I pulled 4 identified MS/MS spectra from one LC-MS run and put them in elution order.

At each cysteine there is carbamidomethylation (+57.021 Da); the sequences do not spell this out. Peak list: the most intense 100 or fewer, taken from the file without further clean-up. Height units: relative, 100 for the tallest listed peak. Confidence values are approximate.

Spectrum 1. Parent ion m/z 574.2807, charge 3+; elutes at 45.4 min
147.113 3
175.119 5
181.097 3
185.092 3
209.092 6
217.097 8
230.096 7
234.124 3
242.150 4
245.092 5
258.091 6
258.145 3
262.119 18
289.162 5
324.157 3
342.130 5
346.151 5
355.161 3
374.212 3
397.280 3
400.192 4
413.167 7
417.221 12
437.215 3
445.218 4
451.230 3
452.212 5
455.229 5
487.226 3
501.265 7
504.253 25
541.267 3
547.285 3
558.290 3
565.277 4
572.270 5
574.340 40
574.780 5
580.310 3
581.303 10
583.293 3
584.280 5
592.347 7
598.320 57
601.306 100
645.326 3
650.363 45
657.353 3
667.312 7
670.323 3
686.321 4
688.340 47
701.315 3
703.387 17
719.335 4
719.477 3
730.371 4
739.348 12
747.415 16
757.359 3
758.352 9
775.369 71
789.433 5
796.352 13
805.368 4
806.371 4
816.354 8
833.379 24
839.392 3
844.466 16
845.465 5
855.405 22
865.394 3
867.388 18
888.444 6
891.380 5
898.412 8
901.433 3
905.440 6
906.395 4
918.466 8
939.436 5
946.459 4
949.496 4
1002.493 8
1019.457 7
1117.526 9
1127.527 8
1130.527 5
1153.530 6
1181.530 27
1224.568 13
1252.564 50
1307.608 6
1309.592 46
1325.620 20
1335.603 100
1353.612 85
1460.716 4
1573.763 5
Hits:
- FNVDKDNISSPSQGGR, probability 0.99
Chemical formula: C71H113N23O27; Error: +1.5 ppm; Explained intensity: 32%; Cleavages seen: 12 of 15
Identified fragments: 175.119 is y1+; 289.162 is y3+; 417.221 is y4+; 504.253 is y5+; 601.306 is y6+; 688.340 is y7+; 775.369 is y8+; 888.444 is y9+; 1002.493 is y10+; 1117.526 is y11+; 1573.763 is y15+; 262.119 is b2+; 719.335 is b6+; 833.379 is b7+; 946.459 is b8+; 400.192 is y4-NH3+; 487.226 is y5-NH3+; 583.293 is y6-H2O+; 584.280 is y6-NH3+; 670.323 is y7-H2O+; 757.359 is y8-H2O+; 758.352 is y8-NH3+; 245.092 is b2-NH3+; 816.354 is b7-NH3+; 234.124 is a2+; 918.466 is a8+

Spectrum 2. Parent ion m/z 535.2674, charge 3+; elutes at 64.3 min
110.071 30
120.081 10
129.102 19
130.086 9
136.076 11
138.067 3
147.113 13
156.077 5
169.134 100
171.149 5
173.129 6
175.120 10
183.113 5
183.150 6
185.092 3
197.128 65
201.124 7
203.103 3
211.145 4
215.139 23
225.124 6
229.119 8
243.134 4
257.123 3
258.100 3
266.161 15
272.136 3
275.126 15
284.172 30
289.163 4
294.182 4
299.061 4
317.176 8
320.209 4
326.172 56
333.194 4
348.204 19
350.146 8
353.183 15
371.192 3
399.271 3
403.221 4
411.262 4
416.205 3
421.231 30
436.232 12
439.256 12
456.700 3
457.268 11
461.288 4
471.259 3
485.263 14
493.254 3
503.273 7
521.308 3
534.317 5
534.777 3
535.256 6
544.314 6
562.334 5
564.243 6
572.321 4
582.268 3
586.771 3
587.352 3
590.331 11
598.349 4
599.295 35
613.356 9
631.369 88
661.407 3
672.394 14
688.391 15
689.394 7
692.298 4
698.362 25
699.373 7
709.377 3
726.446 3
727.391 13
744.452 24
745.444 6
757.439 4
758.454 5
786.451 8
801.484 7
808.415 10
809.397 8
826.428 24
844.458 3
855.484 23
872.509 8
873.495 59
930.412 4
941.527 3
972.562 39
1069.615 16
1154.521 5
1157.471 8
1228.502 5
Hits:
- (-17.03)-QTHVDQHTLEVWK, probability 0.90
Chemical formula: C72H106N20O22; Error: +0.8 ppm; Explained intensity: 9%; Cleavages seen: 7 of 12
Identified fragments: 147.113 is y1+; 333.194 is y2+; 350.146 is b3+; 564.243 is b5+; 692.298 is b6+; 930.412 is b8+; 586.771 is b10++; 129.102 is y1-H2O+; 130.086 is y1-NH3+; 456.700 is b8-H2O++; 1154.521 is b10-H2O+; 185.092 is a2+; 110.071 is H immonium

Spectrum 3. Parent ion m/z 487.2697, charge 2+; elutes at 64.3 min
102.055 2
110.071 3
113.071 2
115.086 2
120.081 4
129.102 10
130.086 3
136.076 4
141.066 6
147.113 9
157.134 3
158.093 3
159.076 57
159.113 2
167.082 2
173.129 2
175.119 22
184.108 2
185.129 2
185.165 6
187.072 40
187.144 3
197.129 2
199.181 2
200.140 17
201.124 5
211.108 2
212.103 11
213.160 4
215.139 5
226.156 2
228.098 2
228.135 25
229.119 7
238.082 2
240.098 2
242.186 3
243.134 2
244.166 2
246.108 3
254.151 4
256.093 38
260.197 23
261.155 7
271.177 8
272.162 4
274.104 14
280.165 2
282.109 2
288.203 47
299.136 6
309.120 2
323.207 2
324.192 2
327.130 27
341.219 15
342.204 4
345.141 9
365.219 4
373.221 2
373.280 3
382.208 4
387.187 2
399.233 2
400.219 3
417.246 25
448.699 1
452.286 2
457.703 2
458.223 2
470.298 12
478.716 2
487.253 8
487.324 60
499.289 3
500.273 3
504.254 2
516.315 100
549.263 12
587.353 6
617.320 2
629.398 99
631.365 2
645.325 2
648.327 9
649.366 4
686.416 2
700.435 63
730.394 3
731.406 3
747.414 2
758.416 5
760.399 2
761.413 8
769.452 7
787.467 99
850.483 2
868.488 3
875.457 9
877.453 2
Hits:
- DASAIVEIR, probability 0.99
Chemical formula: C41H72N12O15; Error: +0.9 ppm; Explained intensity: 66%; Cleavages seen: 7 of 8
Identified fragments: 175.119 is y1+; 288.203 is y2+; 417.246 is y3+; 516.315 is y4+; 629.398 is y5+; 700.435 is y6+; 787.467 is y7+; 187.072 is b2+; 274.104 is b3+; 345.141 is b4+; 458.223 is b5+; 158.093 is y1-NH3+; 271.177 is y2-NH3+; 399.233 is y3-H2O+; 400.219 is y3-NH3+; 499.289 is y4-NH3+; 769.452 is y7-H2O+; 256.093 is b3-H2O+; 327.130 is b4-H2O+; 159.076 is a2+; 246.108 is a3+; 157.134 is int(AI-CO); 185.129 is int(AI); 185.165 is int(IV-CO); 201.124 is int(VE-CO); 211.108 is int(VE-H2O); 213.160 is int(IV); 215.139 is int(EI-CO); 229.119 is int(VE); 243.134 is int(EI); 254.151 is int(SAI-H2O); 272.162 is int(SAI); 324.192 is int(IVE-H2O); 342.204 is int(IVE); 102.055 is E immonium

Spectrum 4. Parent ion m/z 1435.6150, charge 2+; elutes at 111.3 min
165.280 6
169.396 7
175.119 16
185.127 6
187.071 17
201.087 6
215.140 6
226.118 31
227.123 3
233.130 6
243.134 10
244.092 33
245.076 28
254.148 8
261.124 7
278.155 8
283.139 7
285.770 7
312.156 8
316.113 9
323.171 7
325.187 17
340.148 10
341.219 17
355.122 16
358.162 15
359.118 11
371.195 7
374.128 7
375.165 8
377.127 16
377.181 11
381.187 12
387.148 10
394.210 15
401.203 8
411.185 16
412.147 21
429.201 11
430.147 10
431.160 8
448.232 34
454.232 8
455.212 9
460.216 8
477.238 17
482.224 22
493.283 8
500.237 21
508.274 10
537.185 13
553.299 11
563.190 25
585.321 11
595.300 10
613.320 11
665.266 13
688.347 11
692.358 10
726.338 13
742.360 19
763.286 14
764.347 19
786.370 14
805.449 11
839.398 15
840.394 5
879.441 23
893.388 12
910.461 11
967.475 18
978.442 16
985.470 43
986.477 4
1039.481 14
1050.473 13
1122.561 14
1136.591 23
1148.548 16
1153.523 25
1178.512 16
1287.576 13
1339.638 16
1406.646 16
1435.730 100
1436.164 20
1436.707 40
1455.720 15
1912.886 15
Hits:
- EDLAALEKDYEEVGLDSTEAEGEGGED, probability 0.90
Chemical formula: C118H180N28O55; Error: +0.2 ppm; Explained intensity: 31%; Cleavages seen: 12 of 26
Identified fragments: 377.127 is y4+; 563.190 is y6+; 763.286 is y8+; 245.076 is b2+; 358.162 is b3+; 429.201 is b4+; 500.237 is b5+; 613.320 is b6+; 742.360 is b7+; 985.470 is b9+; 1148.548 is b10+; 1406.646 is b12+; 359.118 is y4-H2O+; 340.148 is b3-H2O+; 411.185 is b4-H2O+; 482.224 is b5-H2O+; 595.300 is b6-H2O+; 967.475 is b9-H2O+; 401.203 is a4+; 585.321 is a6+; 244.092 is int(GEG); 316.113 is int(EGE); 371.195 is int(DLAA); 537.185 is int(DYEE); 986.477 is b9+ isotope

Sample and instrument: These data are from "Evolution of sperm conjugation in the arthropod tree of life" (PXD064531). Sample details: organism: Cuerna striata; material: spermatostyles (pooled from several males); extract: SDS-PAGE gel slice, in-gel tryptic digest; fraction: gel slice 3. enzyme=trypsin. Instrument | Orbitrap Fusion Lumos.